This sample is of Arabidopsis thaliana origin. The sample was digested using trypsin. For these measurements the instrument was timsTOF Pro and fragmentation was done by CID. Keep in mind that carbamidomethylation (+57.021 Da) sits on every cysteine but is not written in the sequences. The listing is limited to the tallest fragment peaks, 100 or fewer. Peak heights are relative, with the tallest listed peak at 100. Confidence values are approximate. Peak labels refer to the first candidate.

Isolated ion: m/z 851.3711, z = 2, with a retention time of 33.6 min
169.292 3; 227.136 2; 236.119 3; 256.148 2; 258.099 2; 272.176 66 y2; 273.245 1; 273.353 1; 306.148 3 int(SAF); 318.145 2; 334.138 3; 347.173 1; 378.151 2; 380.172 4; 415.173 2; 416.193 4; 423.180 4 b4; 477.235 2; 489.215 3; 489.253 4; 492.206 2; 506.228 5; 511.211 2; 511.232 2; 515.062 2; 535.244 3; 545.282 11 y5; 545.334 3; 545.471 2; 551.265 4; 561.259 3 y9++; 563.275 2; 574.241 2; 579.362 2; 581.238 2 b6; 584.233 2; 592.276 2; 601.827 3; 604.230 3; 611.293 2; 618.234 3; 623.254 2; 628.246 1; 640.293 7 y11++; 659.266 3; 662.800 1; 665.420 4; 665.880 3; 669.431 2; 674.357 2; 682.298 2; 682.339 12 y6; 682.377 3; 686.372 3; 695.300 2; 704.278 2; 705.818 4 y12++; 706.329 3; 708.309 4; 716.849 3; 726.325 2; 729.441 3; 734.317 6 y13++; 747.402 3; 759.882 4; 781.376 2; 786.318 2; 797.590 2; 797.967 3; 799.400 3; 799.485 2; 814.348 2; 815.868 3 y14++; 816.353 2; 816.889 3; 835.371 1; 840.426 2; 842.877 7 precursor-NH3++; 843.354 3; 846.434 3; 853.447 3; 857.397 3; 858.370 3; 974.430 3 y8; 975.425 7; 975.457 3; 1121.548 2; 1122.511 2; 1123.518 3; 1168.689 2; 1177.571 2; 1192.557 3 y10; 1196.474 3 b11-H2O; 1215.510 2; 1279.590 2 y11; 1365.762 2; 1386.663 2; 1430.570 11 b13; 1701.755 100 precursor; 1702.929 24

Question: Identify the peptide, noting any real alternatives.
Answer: AYGMSAFEYHGTDPR 99%